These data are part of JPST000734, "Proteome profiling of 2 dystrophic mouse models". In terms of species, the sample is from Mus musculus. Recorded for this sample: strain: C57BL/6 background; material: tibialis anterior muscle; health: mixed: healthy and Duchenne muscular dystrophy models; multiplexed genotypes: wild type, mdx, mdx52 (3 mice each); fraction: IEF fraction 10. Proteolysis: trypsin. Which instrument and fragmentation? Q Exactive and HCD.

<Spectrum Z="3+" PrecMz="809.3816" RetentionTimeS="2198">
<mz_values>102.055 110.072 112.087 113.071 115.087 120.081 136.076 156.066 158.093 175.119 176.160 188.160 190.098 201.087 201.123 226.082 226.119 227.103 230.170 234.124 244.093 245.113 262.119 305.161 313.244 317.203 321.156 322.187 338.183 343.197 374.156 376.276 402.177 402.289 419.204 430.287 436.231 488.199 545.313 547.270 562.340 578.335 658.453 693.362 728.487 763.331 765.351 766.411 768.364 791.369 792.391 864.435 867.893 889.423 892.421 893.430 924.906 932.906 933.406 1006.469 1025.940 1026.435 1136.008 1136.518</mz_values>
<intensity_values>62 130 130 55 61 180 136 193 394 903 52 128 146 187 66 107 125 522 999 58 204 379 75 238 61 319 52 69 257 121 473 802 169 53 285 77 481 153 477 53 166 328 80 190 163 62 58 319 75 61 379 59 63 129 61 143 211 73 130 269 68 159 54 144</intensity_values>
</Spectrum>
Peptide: [+229.1629]-SLDW[+31.9898]ENPTEREDDSDK[+229.1629], fairly confident, 90%
PTMs: a TMT 6/10/11-plex tag on the N-terminus, dioxidation on W4 and a TMT 6/10/11-plex tag on K16
Molecular formula: C95[13C]8H158N24[15N]2O41
Calculated monoisotopic mass: 2425.1287 Da
Precursor mass error: -2.4 ppm
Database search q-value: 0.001
Species: Mus musculus
Measured neutral mass: 2425.123 Da
Order not shown by the fragments: W4-E5, P7-E9, R10-D12, S14-D15
Identified fragments: 102.06: imm. E, 112.09: imm. R-NH3, 230.17: intact tag, 317.20: b1, 338.18: y4-H2O++, 376.28: y1, 402.29: a2, 430.29: b2, 545.31: b3, 547.27: y7++, 578.34: y3, 693.36: y4, 791.37: y5-NH3, 864.44: a5, 892.42: b5, 924.91: b13++, 932.91: y13-NH3++, 933.41: y13-NH3++ isotope, 1006.47: b6, 1025.94: b15++, 1026.44: b15++ isotope